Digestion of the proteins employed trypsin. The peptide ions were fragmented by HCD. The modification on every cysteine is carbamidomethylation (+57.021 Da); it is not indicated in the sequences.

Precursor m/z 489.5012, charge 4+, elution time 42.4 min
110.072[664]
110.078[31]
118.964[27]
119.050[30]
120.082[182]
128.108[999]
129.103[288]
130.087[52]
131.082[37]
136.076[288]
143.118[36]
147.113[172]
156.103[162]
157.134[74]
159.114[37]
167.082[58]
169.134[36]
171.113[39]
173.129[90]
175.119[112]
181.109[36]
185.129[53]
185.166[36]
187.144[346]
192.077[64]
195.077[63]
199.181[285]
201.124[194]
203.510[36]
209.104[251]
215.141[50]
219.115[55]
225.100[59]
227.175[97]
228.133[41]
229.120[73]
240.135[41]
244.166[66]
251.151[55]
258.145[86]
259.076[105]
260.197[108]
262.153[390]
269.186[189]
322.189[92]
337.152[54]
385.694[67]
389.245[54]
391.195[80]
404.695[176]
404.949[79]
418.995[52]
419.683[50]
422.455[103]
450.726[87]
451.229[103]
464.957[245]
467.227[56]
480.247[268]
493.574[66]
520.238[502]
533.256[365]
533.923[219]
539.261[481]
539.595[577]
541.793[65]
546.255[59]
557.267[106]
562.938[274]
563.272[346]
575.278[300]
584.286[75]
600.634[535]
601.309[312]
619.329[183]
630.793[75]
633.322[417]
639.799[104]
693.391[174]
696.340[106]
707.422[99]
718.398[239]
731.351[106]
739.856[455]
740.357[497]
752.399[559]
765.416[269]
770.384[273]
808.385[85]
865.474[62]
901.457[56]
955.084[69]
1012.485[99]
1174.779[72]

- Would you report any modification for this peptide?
  Yes. Reportable: acetylation on the N-terminus.

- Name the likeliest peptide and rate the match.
  [+42.0106]-ILAHSIEHNQHIEESR
Match probability: 0.99

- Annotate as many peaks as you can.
  110.072 -> H immonium; 128.108 -> a1; 156.103 -> b1; 157.134 -> int LA-CO; 173.129 -> int SI-CO; 175.119 -> y1; 181.109 -> int AH-CO; 185.129 -> int LA; 201.124 -> int SI; 209.104 -> int AH; 225.100 -> int HS; 251.151 -> int HI; 262.153 -> y2; 269.186 -> b2; 322.189 -> int LAH; 385.694 -> y6^2; 391.195 -> y3; 404.695 -> y13^4; 404.949 -> y13^4 isotope; 422.455 -> y14^4; 450.726 -> y15^4; 467.227 -> int HSIE; 493.574 -> y12^3; 520.238 -> y4; 539.261 -> y13^3; 539.595 -> y13^3 isotope; 562.938 -> y14^3; 563.272 -> y14^3 isotope; 575.278 -> y9^2; 600.634 -> y15^3; 630.793 -> y10-H2O^2; 633.322 -> y5; 639.799 -> y10^2; 696.340 -> y11^2; 731.351 -> y12-NH3^2; 739.856 -> y12^2; 740.357 -> y12^2 isotope; 770.384 -> y6; 808.385 -> y13^2; 1012.485 -> y8